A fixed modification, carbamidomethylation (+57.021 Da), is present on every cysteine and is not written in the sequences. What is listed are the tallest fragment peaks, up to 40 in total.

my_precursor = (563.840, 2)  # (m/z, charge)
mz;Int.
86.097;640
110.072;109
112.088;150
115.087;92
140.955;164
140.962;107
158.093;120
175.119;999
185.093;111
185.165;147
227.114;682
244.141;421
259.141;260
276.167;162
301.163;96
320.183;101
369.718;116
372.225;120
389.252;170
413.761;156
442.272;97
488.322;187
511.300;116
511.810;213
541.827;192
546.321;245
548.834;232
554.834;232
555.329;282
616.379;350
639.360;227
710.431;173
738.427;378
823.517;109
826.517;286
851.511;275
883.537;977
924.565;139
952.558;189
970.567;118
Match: SRGPIQVLTR, probability 99%
Modified residues: none
Formula: C48H87N17O14
Bonds covered: 7 of 9
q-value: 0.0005
Neutral mass: 1125.665 Da
Order not shown by the fragments: S1-R2, P4-I5
Fragment annotation: 86.097 = immonium L/I; 112.088 = immonium R-17; 158.093 = y1-17; 175.119 = y1; 227.114 = b2-17; 244.141 = b2; 259.141 = y2-17; 276.167 = y2; 301.163 = b3; 320.183 = b6^2; 369.718 = b7^2; 372.225 = y3-17; 389.252 = y3; 413.761 = y7^2; 442.272 = y8^2; 488.322 = y4; 511.300 = b5; 511.810 = y9-17^2; 554.834 = prec-18^2; 555.329 = prec-17^2; 616.379 = y5; 639.360 = b6; 710.431 = a7; 738.427 = b7; 823.517 = a8; 826.517 = y7; 851.511 = b8; 883.537 = y8; 924.565 = a9; 952.558 = b9

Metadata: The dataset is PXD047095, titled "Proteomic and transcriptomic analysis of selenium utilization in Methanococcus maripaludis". The biological material was derived from Methanococcus maripaludis. The study asks which genes and proteins of the methanogenic archaeon Methanococcus maripaludis respond to selenium supply. Five replicate cultures grown with selenite (culture 0) were serially passaged eight times in selenium-free medium (cultures 1 to 8), and the proteome and transcriptome of selenium-adequate and selenium-depleted cells were compared. Selenium sources and putative transporter mutants were further tested with a reporter strain. Experimental condition: strain: JJ (DSM 2067); genome: CP026606; material: cells; medium: McSe medium. The proteins had been digested by trypsin. Measured on Q Exactive (HCD).